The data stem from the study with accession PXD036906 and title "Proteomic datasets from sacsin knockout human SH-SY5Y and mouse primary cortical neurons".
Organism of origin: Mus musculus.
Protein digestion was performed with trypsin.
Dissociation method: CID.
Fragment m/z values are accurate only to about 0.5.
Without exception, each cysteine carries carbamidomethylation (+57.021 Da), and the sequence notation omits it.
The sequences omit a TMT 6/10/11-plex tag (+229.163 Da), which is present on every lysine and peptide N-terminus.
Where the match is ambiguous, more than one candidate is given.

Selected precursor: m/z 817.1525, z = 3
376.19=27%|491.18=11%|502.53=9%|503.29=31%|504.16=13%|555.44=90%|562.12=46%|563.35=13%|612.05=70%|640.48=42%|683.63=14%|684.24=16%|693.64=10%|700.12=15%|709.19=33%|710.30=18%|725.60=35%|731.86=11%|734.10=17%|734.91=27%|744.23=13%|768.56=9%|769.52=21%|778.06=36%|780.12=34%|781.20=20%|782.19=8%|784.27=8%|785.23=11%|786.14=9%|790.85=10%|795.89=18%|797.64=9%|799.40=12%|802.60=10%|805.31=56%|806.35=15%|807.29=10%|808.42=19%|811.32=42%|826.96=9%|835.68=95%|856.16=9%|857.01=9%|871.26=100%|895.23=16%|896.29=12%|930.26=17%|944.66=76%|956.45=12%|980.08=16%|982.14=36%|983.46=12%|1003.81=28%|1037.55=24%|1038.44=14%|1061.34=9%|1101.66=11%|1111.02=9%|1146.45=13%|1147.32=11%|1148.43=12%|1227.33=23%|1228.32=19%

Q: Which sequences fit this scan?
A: LKPLAQIGSTSDAFWK [0.99]

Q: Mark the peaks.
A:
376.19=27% y1|491.18=11% b5(2+)|502.53=9% ?|503.29=31% ?|504.16=13% ?|555.44=90% b6(2+)|562.12=46% y2|563.35=13% ?|612.05=70% b7(2+)|640.48=42% b8(2+)|683.63=14% ?|684.24=16% b9(2+)|693.64=10% ?|700.12=15% b2|709.19=33% y3|710.30=18% y3+i|725.60=35% ?|731.86=11% ?|734.10=17% ?|734.91=27% y11(2+) or b10(2+)|744.23=13% ?|768.56=9% ?|769.52=21% ?|778.06=36% b11(2+)|780.12=34% y4|781.20=20% y4+i|782.19=8% ?|784.27=8% ?|785.23=11% ?|786.14=9% ?|790.85=10% ?|795.89=18% ?|797.64=9% ?|799.40=12% ?|802.60=10% ?|805.31=56% ?|806.35=15% ?|807.29=10% ?|808.42=19% ?|811.32=42% precursor-H2O(3+)|826.96=9% ?|835.68=95% b12(2+)|856.16=9% ?|857.01=9% ?|871.26=100% b13(2+)|895.23=16% y5|896.29=12% ?|930.26=17% ?|944.66=76% b14(2+)|956.45=12% ?|980.08=16% ?|982.14=36% y6|983.46=12% ?|1003.81=28% ?|1037.55=24% b15(2+)|1038.44=14% ?|1061.34=9% ?|1101.66=11% ?|1111.02=9% ?|1146.45=13% ?|1147.32=11% ?|1148.43=12% ?|1227.33=23% y9|1228.32=19% y9+i